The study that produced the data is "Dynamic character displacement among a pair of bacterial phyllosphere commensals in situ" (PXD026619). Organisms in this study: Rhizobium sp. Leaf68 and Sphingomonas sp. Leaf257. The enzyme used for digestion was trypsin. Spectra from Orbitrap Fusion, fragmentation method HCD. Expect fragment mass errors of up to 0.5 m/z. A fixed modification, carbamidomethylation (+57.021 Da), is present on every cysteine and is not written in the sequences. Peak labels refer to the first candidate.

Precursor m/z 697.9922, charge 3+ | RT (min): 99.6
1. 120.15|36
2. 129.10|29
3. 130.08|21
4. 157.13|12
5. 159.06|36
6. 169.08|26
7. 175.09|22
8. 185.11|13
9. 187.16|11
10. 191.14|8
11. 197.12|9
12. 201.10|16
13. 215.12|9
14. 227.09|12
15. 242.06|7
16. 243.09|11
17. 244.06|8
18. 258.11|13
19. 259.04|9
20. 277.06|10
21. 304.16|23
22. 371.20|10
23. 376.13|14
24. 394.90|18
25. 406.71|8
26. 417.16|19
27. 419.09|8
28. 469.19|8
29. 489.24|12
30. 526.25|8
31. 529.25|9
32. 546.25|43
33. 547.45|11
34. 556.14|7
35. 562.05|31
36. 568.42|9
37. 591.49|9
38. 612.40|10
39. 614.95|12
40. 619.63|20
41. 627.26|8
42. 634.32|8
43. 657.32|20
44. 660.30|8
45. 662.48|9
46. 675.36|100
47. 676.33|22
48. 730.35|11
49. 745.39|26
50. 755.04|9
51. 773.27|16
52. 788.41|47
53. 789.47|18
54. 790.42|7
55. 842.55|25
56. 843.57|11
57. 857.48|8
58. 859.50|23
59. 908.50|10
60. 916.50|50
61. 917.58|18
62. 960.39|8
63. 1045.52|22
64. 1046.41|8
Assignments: 120.15 is imm F, 129.10 is a2+, 157.13 is b2+, 159.06 is imm W, 175.09 is y1+, 304.16 is y2+ or b3+, 394.90 is y6++, 417.16 is y3+, 529.25 is b5-H2O+ or y4-NH3+, 546.25 is y4+, 634.32 is a6+, 657.32 is y5-H2O+, 675.36 is y5+, 676.33 is y5+ isotope, 773.27 is b7-NH3+ or y13++, 788.41 is y6+, 789.47 is y6+ isotope, 859.50 is y7+, 916.50 is y8+, 917.58 is y8+ isotope, 1045.52 is y9+, 1046.41 is y9+ isotope
Best match: GVFENDQWAEGALEEIER (firm)
Modifications: none | Molecular formula: C91H134N24O33 | Theoretical neutral mass: 2090.9545 Da | Mass error: +0.1 ppm | Share of listed intensity explained: 54% | Backbone bonds with an ion: 9 of 17 | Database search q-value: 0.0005 | Observed mass: 2090.955 Da | Order taken from the database: G1-V2, F3-A9, I16-E17